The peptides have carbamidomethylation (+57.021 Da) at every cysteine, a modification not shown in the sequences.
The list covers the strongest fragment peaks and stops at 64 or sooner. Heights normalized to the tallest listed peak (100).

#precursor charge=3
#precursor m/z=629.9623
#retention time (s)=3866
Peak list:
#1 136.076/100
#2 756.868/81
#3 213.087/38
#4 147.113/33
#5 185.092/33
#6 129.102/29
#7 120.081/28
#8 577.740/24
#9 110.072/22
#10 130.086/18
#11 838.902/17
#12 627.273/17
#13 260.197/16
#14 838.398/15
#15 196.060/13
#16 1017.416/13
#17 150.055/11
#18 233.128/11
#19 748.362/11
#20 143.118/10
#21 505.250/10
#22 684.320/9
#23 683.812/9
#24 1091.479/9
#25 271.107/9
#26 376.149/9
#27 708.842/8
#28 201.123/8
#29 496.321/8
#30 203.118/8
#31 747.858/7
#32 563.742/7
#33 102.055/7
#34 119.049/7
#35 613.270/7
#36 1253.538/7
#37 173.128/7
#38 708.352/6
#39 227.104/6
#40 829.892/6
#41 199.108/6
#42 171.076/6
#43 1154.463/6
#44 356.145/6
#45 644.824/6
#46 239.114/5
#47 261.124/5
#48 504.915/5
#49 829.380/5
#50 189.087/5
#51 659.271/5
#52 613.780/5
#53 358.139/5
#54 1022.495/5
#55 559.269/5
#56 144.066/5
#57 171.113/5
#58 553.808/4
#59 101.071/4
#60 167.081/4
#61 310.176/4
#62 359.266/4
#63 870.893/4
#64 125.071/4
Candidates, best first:
- DPYPEEMMRQN(deam)HVLK (0.65)
- DPYPEEMMRQ(deam)NHVLK (0.30)
Localization is not certain.
Organism: Homo sapiens
Peak annotations, assuming the first: 101.071 is immonium Q; 102.055 is immonium E; 110.072 is immonium H; 129.102 is y1-H2O; 130.086 is y1-NH3; 136.076 is immonium Y; 147.113 is y1; 185.092 is a2; 199.108 is PE-CO internal; 213.087 is b2; 227.104 is PE internal; 233.128 is PY-CO internal; 260.197 is y2; 261.124 is PY internal; 356.145 is PEE internal; 358.139 is b3-H2O; 359.266 is y3; 376.149 is b3; 496.321 is y4; 504.915 is y12 3+; 559.269 is y13 3+; 747.858 is y12-H2O 2+; 748.362 is y12-NH3 2+; 756.868 is y12 2+; 829.892 is y13-NH3 2+; 838.398 is y13 2+; 838.902 is y13 2+ iso1

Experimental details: Sample: Homo sapiens. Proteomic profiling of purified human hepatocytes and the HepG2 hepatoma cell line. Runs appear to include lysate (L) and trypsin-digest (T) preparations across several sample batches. Sample conditions: method: Q Exactive, LC-MS/MS. Protein digestion was performed with trypsin. Peptide fragmentation: HCD.